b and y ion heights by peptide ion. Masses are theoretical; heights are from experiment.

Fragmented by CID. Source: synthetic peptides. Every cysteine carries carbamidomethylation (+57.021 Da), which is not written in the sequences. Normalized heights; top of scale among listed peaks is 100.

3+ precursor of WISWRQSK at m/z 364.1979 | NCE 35
(300.171,8.9) b2
(352.696,21.4) y5^2
(396.212,100.0) y6^2
(452.754,83.9) y7^2
(472.741,25.0) b7^2

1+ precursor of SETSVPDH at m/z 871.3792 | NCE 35
(368.156,100.0) y3
(467.225,2.0) y4
(504.230,6.0) b5
(554.257,2.0) y5
(655.305,14.0) y6

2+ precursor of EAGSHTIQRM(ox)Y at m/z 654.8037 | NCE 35
(329.117,4.2) y2
(482.199,20.8) b5
(482.737,16.7) y7^2
(485.218,16.7) y3
(490.749,4.2) b9^2
(526.253,12.5) y8^2
(554.764,100.0) y9^2
(564.267,66.7) b10^2
(583.247,8.3) b6
(590.282,33.3) y10^2
(613.276,29.2) y4
(696.331,8.3) b7
(726.360,16.7) y5
(824.390,8.3) b8
(827.408,29.2) y6
(964.467,8.3) y7
(1108.520,8.3) y9

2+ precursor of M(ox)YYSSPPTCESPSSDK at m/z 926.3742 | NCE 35
(311.106,7.0) b2
(474.169,26.0) b3
(533.257,11.0) y5
(561.201,4.0) b4
(602.761,8.0) y11^2
(620.289,11.0) y6
(646.277,2.0) y12^2
(648.233,10.0) b5
(745.286,1.0) b6
(749.331,4.0) y7
(771.325,5.0) y14^2
(909.362,13.0) y8
(943.387,1.0) b8
(1010.410,1.0) y9
(1103.417,1.0) b9
(1107.462,7.0) y10
(1204.515,100.0) y11
(1232.460,6.0) b10
(1291.547,16.0) y12
(1319.492,7.0) b11
(1378.579,19.0) y13
(1541.642,7.0) y14
(1705.636,2.0) b15

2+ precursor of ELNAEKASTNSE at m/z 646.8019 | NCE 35
(243.134,20.0) b2
(343.179,40.0) b6^2
(357.177,10.0) b3
(428.214,30.0) b4
(433.199,10.0) y8^2
(450.183,30.0) y4
(525.739,50.0) y10^2
(529.759,20.0) b10^2
(537.215,70.0) y5
(557.257,70.0) b5
(573.275,90.0) b11^2
(582.281,20.0) y11^2
(608.252,100.0) y6
(685.352,30.0) b6
(736.347,90.0) y7
(756.389,60.0) b7
(843.421,60.0) b8
(865.390,100.0) y8
(936.427,80.0) y9
(1050.470,90.0) y10

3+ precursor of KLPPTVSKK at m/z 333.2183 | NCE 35
(147.113,23.1) y1
(231.158,15.4) y4^2
(242.186,15.4) b2
(269.173,23.1) b5^2
(275.208,15.4) y2
(318.708,61.5) b6^2
(362.240,84.6) y3
(378.734,100.0) y7^2
(426.271,23.1) b8^2
(435.276,92.3) y8^2
(436.292,30.8) b4
(461.308,46.1) y4
(537.340,23.1) b5

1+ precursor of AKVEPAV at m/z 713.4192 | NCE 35
(286.176,39.0) y3
(299.208,4.0) b3
(415.219,14.0) y4
(428.250,100.0) b4
(514.287,4.0) y5
(525.303,9.0) b5
(596.340,28.0) b6
(642.382,3.0) y6